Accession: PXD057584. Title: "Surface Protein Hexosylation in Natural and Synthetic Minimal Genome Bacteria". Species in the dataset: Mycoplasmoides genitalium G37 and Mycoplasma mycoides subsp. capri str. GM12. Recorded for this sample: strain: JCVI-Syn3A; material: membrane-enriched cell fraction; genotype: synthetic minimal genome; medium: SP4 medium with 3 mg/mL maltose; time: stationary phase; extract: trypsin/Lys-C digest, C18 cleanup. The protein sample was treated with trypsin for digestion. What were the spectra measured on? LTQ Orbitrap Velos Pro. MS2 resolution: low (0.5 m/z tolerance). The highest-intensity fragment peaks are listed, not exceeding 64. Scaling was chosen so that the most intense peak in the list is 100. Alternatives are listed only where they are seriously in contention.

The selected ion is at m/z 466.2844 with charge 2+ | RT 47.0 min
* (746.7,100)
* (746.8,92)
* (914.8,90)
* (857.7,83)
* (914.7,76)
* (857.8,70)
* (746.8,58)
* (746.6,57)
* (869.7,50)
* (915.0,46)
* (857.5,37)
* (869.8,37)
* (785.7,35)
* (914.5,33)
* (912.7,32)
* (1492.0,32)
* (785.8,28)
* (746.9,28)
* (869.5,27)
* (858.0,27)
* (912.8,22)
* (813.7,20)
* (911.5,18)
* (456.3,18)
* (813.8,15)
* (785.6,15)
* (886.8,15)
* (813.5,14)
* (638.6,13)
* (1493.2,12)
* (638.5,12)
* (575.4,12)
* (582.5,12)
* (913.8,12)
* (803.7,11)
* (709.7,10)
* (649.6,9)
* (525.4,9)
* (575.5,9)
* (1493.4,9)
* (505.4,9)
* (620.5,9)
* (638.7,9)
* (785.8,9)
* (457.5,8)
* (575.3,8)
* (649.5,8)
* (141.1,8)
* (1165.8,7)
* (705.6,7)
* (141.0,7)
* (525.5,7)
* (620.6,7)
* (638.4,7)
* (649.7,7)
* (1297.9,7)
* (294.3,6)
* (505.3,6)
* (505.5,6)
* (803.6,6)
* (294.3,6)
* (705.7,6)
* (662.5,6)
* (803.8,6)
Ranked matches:
  [Carbamidomethyl]-KPIEIFK (20%)
  K[Carbamidomethyl]PIEIFK (15%)
  something unlisted (65%)
The peaks do not settle the modification site.
Neutral mass: 930.554 Da
Annotated peaks (best match):
* (746.7,100) y6
* (746.8,92) ?
* (914.8,90) ?
* (857.7,83) ?
* (914.7,76) ?
* (857.8,70) ?
* (746.8,58) ?
* (746.6,57) ?
* (869.7,50) ?
* (915.0,46) ?
* (857.5,37) ?
* (869.8,37) ?
* (785.7,35) b6
* (914.5,33) ?
* (912.7,32) ?
* (1492.0,32) ?
* (785.8,28) ?
* (746.9,28) ?
* (869.5,27) ?
* (858.0,27) ?
* (912.8,22) ?
* (813.7,20) ?
* (911.5,18) ?
* (456.3,18) ?
* (813.8,15) ?
* (785.6,15) ?
* (886.8,15) ?
* (813.5,14) ?
* (638.6,13) b5
* (1493.2,12) ?
* (638.5,12) ?
* (575.4,12) ?
* (582.5,12) ?
* (913.8,12) ?
* (803.7,11) ?
* (709.7,10) ?
* (649.6,9) y5
* (525.4,9) b4
* (575.5,9) ?
* (1493.4,9) ?
* (505.4,9) ?
* (620.5,9) ?
* (638.7,9) ?
* (785.8,9) ?
* (457.5,8) ?
* (575.3,8) ?
* (649.5,8) ?
* (141.1,8) ?
* (1165.8,7) ?
* (705.6,7) ?
* (141.0,7) ?
* (525.5,7) ?
* (620.6,7) b5-18
* (638.4,7) ?
* (649.7,7) ?
* (1297.9,7) ?
* (294.3,6) y2
* (505.3,6) ?
* (505.5,6) ?
* (803.6,6) ?
* (294.3,6) ?
* (705.7,6) ?
* (662.5,6) ?
* (803.8,6) ?